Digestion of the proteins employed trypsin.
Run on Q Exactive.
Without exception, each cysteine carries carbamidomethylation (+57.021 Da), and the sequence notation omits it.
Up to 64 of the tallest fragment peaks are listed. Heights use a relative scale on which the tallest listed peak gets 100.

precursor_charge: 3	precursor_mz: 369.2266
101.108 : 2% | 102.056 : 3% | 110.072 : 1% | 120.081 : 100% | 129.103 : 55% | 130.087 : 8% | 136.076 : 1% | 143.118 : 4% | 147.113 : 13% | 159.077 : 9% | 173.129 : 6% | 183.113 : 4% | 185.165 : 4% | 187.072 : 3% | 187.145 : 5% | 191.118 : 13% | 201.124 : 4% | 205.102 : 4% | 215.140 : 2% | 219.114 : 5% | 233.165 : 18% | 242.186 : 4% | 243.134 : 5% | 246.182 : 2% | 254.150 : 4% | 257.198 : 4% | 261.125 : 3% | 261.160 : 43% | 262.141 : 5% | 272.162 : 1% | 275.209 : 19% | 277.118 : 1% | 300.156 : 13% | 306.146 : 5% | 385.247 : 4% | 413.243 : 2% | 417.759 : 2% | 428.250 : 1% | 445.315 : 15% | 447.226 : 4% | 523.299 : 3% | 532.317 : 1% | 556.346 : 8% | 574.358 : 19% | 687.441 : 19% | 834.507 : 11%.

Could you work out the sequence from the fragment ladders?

The precursor m/z of 369.2266 at charge 3+ translates to a neutral mass of 1104.658 Da.

For the y series, read from the C-terminus and start from water plus a proton (19.018):
y1 147.113: +128.095 = K
y2 275.209: +128.096 = K
y4 445.315: +170.106 = a gap that may be A + V, or G + L/I (this step gives no order)
y5 574.358: +129.043 = E
y6 687.441: +113.083 = L/I
y7 834.507: +147.066 = F
Last y ion to MH+: 271.16 = a gap, not read here

b series read N-terminus first; origin at a proton (1.007):
b2 201.124: +200.117 = a gap that may be L/I + S, or T + V (this step gives no order)
b3 272.162: +71.038 = A
b5 532.317: +260.155 = a gap that may be F + L/I (this step gives no order)

Result: (200.117 Da)AFLE(170.106 Da)KK, incomplete where a mass is shown. L = Leu or Ile.

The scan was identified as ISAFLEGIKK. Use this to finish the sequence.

The gap of 200.117 is IS, calculated 200.116.
The gap of 170.106 is GI, calculated 170.106.
Peptide mass: 1104.654 Da (calculated).

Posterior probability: 0.99
Peak identities: 101.108 (imm(K)), 102.056 (imm(E)), 120.081 (imm(F)), 129.103 (y(1)-H2O), 130.087 (y(1)-NH3), 147.113 (y(1)), 159.077 (int. SA), 173.129 (a(2)), 183.113 (b(2)-H2O), 187.072 (int. EG), 191.118 (int. AF-CO), 201.124 (b(2)), 215.140 (int. LE-CO), 219.114 (int. AF), 233.165 (int. FL-CO), 242.186 (int. IK), 243.134 (int. LE), 254.150 (b(3)-H2O), 257.198 (y(2)-H2O), 261.160 (int. FL), 272.162 (b(3)), 275.209 (y(2)), 300.156 (int. LEG), 306.146 (int. SAF), 413.243 (int. LEGI), 417.759 (y(7) 2+), 428.250 (int. EGIK), 445.315 (y(4)), 447.226 (int. FLEG), 532.317 (b(5)), 556.346 (y(5)-H2O), 574.358 (y(5)), 687.441 (y(6)), 834.507 (y(7))